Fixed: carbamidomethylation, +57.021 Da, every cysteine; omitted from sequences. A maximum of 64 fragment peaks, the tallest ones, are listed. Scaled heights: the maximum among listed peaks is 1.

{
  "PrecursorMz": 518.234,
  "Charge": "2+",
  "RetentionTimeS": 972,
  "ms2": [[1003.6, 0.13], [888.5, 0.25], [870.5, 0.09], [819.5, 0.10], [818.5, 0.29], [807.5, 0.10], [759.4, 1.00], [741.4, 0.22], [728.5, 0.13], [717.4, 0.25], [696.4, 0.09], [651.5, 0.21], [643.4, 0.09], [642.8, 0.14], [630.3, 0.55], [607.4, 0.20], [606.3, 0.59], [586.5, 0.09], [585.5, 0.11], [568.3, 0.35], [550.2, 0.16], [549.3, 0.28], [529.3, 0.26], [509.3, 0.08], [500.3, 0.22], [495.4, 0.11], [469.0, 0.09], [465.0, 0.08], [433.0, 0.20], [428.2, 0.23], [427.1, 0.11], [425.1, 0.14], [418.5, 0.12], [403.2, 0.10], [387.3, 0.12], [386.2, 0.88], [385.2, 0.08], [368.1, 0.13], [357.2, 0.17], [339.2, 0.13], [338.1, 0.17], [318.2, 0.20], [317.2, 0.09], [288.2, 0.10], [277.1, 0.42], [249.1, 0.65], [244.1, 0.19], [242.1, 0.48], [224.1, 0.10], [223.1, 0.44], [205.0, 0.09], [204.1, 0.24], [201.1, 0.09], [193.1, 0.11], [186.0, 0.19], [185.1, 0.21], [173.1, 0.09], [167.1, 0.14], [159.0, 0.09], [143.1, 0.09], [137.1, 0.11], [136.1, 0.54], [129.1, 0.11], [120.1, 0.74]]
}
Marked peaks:
mz,ion
185.1,y1 +R[Label:13C(6)15N(4)]
242.1,y2 +G
357.2,y3 +D
428.2,y4 +A
529.3,y5 +T
630.3,y6 +T
759.4,y7 +E
888.5,y8 +E
277.1,b2 +FE
167.1,y1-H2O
741.4,y7-H2O
249.1,a2
509.3,prec-H2O++
Match: FEETTADGR[Label:13C(6)15N(4)] (confidence 0.99)
Modified residues: a heavy SILAC label on R9; Chemical formula: C36[13C]6H64N8[15N]4O18; Bond coverage: 8 of 8; Source protein: Fatty acid-binding protein 5 (FABP5, Q01469); Neutral mass: 1034.453 Da; Residues the ladder does not order: none

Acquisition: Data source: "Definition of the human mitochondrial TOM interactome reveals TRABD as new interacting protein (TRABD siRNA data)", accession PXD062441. Taxonomy: Homo sapiens. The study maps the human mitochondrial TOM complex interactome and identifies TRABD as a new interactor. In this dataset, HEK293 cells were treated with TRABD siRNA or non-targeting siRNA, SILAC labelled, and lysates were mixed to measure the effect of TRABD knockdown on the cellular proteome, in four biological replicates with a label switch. SILAC-labelled HEK293 Flp-In T-REx cells, siRNA knockdown for 72 h, equal lysate amounts mixed, urea lysis, reduction/alkylation, tryptic in-solution digestion; Vanquish Neo UHPLC coupled to Orbitrap Ascend Tribrid. The sample: strain: HEK293 Flp-In T-REx; material: whole cell lysate; medium: SILAC DMEM high glucose with 10% dialyzed FBS; time: 72 h after siRNA transfection; silac mix: TRABD siRNA versus non-targeting siRNA. Proteins were cut into peptides with trypsin. MS2 spectra: HCD, acquired on Orbitrap Ascend. Low-resolution MS/MS; allow 0.5 m/z on fragment masses.